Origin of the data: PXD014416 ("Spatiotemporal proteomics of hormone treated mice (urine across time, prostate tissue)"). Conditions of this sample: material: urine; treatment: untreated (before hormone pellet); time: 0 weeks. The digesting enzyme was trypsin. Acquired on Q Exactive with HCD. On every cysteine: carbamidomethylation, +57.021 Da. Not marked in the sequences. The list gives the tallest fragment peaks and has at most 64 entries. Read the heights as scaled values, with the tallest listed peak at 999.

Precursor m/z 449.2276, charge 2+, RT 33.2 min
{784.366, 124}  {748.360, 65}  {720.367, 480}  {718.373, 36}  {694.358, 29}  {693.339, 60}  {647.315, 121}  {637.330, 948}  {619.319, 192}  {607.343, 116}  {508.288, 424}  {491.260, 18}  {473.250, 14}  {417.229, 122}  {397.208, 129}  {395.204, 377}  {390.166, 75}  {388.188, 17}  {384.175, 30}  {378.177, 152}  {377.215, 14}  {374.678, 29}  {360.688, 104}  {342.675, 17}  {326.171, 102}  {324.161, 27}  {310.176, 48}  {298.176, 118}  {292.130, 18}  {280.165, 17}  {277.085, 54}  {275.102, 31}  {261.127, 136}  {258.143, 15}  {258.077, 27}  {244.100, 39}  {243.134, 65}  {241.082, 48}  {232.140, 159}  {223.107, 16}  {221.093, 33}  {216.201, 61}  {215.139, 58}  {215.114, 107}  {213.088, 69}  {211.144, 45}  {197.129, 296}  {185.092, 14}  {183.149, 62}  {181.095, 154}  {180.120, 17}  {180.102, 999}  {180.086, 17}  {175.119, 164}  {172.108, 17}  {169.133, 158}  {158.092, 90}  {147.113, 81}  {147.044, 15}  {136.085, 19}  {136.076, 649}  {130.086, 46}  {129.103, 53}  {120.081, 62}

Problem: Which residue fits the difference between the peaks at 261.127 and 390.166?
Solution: A difference of 129.039 is observed; it matches glutamate (E), residue mass 129.043.

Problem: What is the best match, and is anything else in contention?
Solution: LM[+15.9949]ELYGR - confident, 99%

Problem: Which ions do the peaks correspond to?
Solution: y1 (175.12); y2 (232.14); y3 (395.20); y4 (508.29); y5 (637.33); y6 (784.37); b2 (261.13); b3 (390.17); y1-NH3 (158.09); y2-NH3 (215.11); y3-NH3 (378.18); y4-NH3 (491.26); y5-H2O (619.32); y6-CH4SO (720.37); y6-NH3^2 (384.18); b2-CH4SO (197.13); b3-CH4SO (326.17); prec-CH4SO^2 (417.23); int(EL-CO) (215.14); int(YG) (221.09); int(EL) (243.13); int(M[+15.9949]E) (277.09); imm(Y) (136.08)

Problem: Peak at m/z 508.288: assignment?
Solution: m/z 508.288: y4, the last 4 residues (LYGR), charge 1+.

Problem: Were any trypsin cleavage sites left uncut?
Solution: No missed sites.